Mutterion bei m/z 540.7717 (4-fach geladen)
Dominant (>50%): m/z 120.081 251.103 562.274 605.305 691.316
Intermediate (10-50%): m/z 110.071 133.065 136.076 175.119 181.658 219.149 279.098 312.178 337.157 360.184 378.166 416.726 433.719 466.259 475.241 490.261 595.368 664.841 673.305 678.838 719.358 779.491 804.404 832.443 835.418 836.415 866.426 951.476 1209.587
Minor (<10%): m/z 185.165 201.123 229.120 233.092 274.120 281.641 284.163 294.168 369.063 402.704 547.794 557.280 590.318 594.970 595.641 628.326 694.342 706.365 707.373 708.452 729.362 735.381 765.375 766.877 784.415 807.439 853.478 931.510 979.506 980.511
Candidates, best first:
  DYVLHRPGAAEFLESYHR (prob. 99%)
Elemental formula: C98H142N28O28 | Error: +1.3 ppm | Bond coverage: 12 of 17 | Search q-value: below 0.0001 | Protein match: Nucleotide-binding protein Rv1421 (Rv1421, P9WFQ3) | Location: 225-242 | Taxon: Mycobacterium tuberculosis | Neutral mass: 2159.058 Da | Order not shown by the fragments: D1-Y2, P7-E11
Matched peaks: 110.071: H immonium; 120.081: F immonium; 136.076: Y immonium; 175.119: y1; 251.103: a2; 279.098: b2; 281.641: y4^2; 294.168: y2-H2O; 312.178: y2; 337.157: y5-H2O^2; 378.166: b3; 402.704: y6^2; 475.241: y3; 557.280: y14^3; 562.274: y4; 594.970: y15^3; 605.305: b11^2; 673.305: y5-H2O; 678.838: b12^2; 691.316: y5; 735.381: b13^2; 766.877: y13^2; 784.415: b6; 804.404: y6; 835.418: y14^2; 951.476: y7

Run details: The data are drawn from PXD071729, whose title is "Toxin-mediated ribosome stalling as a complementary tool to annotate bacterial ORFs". Source organism: Mycobacterium tuberculosis H37Rv. Protein cleavage by trypsin. Mass spectrometer used: Orbitrap Eclipse.